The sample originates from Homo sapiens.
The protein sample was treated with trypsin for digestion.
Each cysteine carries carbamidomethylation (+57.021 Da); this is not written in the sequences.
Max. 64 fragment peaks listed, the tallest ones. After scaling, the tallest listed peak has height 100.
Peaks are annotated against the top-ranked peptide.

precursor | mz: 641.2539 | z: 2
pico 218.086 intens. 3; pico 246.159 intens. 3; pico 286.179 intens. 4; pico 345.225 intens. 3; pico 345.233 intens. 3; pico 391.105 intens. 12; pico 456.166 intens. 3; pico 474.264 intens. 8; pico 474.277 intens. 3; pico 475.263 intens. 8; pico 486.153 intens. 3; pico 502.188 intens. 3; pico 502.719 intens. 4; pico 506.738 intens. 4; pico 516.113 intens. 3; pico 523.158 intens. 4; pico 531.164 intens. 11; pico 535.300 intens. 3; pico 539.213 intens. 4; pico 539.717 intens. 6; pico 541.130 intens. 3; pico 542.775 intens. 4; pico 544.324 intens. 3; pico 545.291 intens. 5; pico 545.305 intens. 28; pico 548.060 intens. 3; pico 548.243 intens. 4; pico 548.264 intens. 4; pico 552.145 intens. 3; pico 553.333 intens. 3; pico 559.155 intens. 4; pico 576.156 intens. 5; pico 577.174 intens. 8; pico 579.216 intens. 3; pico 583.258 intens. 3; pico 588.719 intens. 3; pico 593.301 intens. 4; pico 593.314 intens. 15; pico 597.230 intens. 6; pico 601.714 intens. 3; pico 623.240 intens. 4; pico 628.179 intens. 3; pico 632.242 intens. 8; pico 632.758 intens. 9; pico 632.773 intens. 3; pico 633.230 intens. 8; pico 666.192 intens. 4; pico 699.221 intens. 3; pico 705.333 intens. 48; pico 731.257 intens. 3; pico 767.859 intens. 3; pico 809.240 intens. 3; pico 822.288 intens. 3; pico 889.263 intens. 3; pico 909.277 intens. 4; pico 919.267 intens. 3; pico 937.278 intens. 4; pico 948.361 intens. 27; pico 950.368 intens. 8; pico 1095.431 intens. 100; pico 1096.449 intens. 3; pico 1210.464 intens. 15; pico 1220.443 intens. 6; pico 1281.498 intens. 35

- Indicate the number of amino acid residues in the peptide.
  10 residues.

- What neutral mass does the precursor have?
  1280.493 Da = 2 × (m/z − 1.00728).

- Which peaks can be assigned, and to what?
  1095.431  y(8)
705.333  y(6)
1281.498  precursor
545.305  y(5)
948.361  y(7)
1210.464  y(9)
391.105  FY[+79.9663] internal
632.242  precursor-H2O++
474.264  y(4)
577.174  b(4)
597.230  y(9)-NH3++
539.717  y(8)-NH3++
539.213  y(8)-H2O++
937.278  b(7)
559.155  b(4)-H2O
246.159  y(2)
345.225  y(3)
919.267  b(7)-H2O

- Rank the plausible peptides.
  ADFY[+79.9663]CAEVAR (confidence 99%)

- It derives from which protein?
  Coiled-coil domain-containing protein 97 (CCDC97, Q96F63), residues 132 to 141.

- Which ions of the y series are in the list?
  y2, y3, y4, y5, y6, y7, y8 and y9.